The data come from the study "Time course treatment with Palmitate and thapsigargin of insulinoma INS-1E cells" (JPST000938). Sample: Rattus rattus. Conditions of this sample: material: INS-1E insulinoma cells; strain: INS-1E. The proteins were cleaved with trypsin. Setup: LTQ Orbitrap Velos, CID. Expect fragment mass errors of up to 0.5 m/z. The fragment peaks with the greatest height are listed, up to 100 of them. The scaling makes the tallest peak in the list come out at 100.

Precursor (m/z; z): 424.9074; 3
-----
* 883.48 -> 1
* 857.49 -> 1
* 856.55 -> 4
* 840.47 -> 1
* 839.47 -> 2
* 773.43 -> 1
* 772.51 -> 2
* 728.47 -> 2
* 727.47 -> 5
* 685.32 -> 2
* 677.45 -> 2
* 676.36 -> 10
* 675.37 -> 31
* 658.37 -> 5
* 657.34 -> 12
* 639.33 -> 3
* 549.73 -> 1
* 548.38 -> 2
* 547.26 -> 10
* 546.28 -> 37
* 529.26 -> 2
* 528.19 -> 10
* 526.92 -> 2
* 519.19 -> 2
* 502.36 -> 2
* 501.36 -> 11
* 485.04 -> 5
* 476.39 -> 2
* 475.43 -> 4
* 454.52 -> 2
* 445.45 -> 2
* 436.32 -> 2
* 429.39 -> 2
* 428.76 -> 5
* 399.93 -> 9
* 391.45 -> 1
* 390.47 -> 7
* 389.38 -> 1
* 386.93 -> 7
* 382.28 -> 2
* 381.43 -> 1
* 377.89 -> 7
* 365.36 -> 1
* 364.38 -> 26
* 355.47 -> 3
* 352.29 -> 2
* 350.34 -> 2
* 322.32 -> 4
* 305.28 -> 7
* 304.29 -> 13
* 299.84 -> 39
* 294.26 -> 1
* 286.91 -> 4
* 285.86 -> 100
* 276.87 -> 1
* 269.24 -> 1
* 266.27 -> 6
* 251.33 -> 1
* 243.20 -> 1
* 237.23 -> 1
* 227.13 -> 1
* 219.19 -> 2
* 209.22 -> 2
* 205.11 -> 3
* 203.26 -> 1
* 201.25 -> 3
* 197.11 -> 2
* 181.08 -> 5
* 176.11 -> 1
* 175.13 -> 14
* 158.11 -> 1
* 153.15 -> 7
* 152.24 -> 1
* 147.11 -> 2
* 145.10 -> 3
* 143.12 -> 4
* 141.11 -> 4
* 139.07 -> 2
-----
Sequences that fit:
- [iTRAQ8plex]-LT[Dehydrated]PEEIER (more likely than not)
- [iTRAQ8plex]-LTPE[Dehydrated]EIER (less likely)
Positional isomers that this scan does not fully resolve.
Protein match: Endoplasmic reticulum chaperone BiP (Hspa5, P06761)
Explained peaks for the first candidate: 175.13 -> y1, 304.29 -> y2, 546.28 -> y4, 675.37 -> y5, 772.51 -> y6, 386.93 -> y6^2, 501.36 -> b2, 299.84 -> b3^2, 727.47 -> b4, 364.38 -> b4^2, 856.55 -> b5, 657.34 -> y5-H2O, 502.36 -> b2 13C, 547.26 -> y4 13C, 676.36 -> y5 13C, 728.47 -> b4 13C, 773.43 -> y6 13C, 857.49 -> b5 13C